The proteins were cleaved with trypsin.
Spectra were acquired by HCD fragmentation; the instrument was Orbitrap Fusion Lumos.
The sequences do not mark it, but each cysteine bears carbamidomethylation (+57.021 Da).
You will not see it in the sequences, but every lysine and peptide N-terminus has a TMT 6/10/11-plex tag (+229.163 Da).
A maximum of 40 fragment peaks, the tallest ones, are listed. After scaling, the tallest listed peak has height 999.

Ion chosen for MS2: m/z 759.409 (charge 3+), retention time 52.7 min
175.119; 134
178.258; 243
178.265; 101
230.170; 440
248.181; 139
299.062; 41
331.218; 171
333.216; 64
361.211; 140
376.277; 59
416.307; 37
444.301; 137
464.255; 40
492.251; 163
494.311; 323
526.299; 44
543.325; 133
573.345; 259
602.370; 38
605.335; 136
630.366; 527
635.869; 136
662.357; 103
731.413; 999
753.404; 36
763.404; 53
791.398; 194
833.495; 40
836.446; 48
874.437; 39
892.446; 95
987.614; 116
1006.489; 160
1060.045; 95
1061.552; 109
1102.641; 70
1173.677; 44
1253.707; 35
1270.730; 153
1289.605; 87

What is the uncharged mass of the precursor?
M = (m/z − 1.00728) × 3 = 2275.205 Da.

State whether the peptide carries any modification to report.
No.

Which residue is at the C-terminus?
Arginine (R).

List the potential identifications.
#1 MMLGETNPADSKPGTIR: secure, 99%

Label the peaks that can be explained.
175.119 y1, 230.170 intact tag, 333.216 a1, 361.211 b1, 464.255 a2, 492.251 b2, 494.311 y7++, 526.299 y5-NH3, 543.325 y5, 605.335 b3, 635.869 y10++, 662.357 b4, 753.404 parent-H2O+++, 763.404 a5, 791.398 b5, 836.446 y14++, 874.437 b6-H2O, 892.446 b6, 987.614 y7, 1006.489 b7, 1102.641 y8, 1173.677 y9, 1253.707 y10-NH3, 1270.730 y10, 1289.605 b10